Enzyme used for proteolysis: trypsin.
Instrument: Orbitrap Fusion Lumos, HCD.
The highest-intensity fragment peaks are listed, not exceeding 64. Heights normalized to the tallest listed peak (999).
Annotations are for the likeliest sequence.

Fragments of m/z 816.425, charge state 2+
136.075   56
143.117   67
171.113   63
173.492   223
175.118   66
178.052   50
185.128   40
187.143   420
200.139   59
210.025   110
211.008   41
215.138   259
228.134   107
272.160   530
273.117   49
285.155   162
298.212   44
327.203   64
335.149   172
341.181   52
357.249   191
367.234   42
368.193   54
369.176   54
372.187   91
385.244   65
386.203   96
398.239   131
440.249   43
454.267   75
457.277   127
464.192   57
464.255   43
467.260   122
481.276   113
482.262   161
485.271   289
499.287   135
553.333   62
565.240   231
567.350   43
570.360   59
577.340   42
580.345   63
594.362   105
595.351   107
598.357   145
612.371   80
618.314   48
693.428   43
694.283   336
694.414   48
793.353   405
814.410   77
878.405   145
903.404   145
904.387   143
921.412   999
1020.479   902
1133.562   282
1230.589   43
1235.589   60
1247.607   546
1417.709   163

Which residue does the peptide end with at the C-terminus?
Arginine [R].

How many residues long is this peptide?
It contains 14 residues.

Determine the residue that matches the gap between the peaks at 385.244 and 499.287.
The distance between the peaks is 114.043, which fits the residue mass of asparagine (N), 114.043.

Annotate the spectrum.
y1 +R 175.118
y2 +C[Carbamidomethyl] 335.149
y3 +E 464.192
y4 +T 565.240
y5 +E 694.283
y6 +V 793.353
y7 +Q 921.412
y8 +V 1020.479
y9 +L 1133.562
y10 +N 1247.607
y12 +GI 1417.709
b2 +TL 215.138
b3 +G 272.160
b4 +I 385.244
b5 +N 499.287
b6 +L 612.371
y7-18 903.404
y7-17 904.387
b4-18 367.234
b5-18 481.276
b5-17 482.262
b6-18 594.362
b6-17 595.351
b7-18 693.428
b7-17 694.414
a2 187.143
a4 357.249
internal LG-28 143.117
internal LG 171.113
internal IN-28 200.139
internal IN 228.134
internal GIN 285.155
internal NLV 327.203
internal LGIN 398.239

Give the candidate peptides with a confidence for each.
TLGINLVQVETEC[Carbamidomethyl]R
Assignment confidence: firm, 99%

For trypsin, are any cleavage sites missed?
Missed sites: 0.

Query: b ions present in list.
b2, b3, b4, b5 and b6.

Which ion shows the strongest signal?
Ion y7 is the peak at m/z 921.412: the last 7 residues (QVETECR), charge 1+.

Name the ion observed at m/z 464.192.
The ion y3 accounts for m/z 464.192: the last 3 residues (ECR), charge 1+.